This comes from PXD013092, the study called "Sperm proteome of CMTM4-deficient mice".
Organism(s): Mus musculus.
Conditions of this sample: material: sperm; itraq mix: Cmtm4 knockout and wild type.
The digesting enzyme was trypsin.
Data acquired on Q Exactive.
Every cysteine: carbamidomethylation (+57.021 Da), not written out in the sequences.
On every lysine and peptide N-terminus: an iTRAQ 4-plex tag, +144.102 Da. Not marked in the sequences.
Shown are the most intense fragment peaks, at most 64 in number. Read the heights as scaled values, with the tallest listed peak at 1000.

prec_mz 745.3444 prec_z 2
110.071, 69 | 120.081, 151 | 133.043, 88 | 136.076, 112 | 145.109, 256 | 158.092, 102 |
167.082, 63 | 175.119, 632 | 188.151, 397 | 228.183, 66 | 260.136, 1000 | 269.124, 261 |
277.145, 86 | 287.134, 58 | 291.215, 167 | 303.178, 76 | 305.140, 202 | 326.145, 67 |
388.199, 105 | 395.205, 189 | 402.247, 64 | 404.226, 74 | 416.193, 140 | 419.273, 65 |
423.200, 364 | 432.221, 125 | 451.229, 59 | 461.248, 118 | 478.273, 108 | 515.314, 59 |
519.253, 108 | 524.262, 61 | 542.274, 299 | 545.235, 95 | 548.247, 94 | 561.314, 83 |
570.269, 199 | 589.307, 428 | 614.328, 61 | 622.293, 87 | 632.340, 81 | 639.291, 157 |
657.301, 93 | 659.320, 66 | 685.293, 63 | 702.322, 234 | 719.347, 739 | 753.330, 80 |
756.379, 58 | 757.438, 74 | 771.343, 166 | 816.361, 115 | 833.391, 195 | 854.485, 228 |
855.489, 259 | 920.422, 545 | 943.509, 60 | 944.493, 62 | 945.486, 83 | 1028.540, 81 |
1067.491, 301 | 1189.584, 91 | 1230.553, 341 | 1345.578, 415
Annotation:
* 175.119 = y1 +R
* 451.229 = y3 +FE
* 622.293 = y5 +GN
* 719.347 = y6 +P
* 833.391 = y7 +N
* 920.422 = y8 +S
* 1067.491 = y9 +F
* 1230.553 = y10 +Y
* 260.136 = b1 +D
* 423.200 = b2 +Y
* 570.269 = b3 +F
* 657.301 = b4 +S
* 771.343 = b5 +N
* 158.092 = y1-NH3
* 287.134 = y2-NH3
* 548.247 = y4-NH3
* 702.322 = y6-NH3
* 816.361 = y7-NH3
* 639.291 = b4-H2O
* 753.330 = b5-H2O
* 395.205 = a2
* 542.274 = a3
* 269.124 = int(NPG)
* 416.193 = int(PGNF)
* 545.235 = int(PGNFE)
* 120.081 = imm F
* 136.076 = imm Y
* 145.109 = whole tag
First choice: DYFSNPGNFER, confident
Modifications: only the fixed ones | Precursor error: -0.9 ppm | Explained intensity: 62% | Taxon: Mus musculus | Precursor neutral mass: 1488.674 Da | Order not shown by the fragments: G7-N8, F9-E10